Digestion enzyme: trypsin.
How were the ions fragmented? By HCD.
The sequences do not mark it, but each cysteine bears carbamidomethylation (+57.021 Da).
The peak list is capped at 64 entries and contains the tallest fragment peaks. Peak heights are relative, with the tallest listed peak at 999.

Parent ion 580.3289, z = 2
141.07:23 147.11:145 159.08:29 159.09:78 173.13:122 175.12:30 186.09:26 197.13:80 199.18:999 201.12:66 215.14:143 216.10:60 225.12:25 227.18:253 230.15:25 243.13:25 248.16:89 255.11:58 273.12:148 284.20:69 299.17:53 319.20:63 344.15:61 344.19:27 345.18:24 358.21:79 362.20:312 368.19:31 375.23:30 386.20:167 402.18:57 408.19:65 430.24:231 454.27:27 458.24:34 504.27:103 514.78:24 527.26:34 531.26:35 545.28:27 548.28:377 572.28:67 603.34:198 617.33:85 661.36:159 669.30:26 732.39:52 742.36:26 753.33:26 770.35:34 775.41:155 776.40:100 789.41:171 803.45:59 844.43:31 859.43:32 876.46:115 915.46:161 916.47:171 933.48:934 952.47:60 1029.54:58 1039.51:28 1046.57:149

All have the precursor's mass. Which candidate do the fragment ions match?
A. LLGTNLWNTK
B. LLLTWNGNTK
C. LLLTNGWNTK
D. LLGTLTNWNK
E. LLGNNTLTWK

Best fit: A

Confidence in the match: confident
Annotated peaks:
141.07 internal GT-H2O
147.11 y1
159.08 internal GT
159.09 immonium W
199.18 a2
216.10 internal TN
227.18 b2
230.15 y2-H2O
248.16 y2
255.11 internal GTN-H2O
273.12 internal GTN
284.20 b3
344.19 y3-H2O
345.18 y3-NH3
362.20 y3
386.20 internal LGTN
402.18 internal WNT
458.24 y8-H2O^2
514.78 y9-H2O^2
531.26 y4-NH3
548.28 y4
661.36 y5
775.41 y6
859.43 y7-NH3
876.46 y7
915.46 y8-H2O
916.47 y8-H2O M+1
933.48 y8
1029.54 y9-NH3
1046.57 y9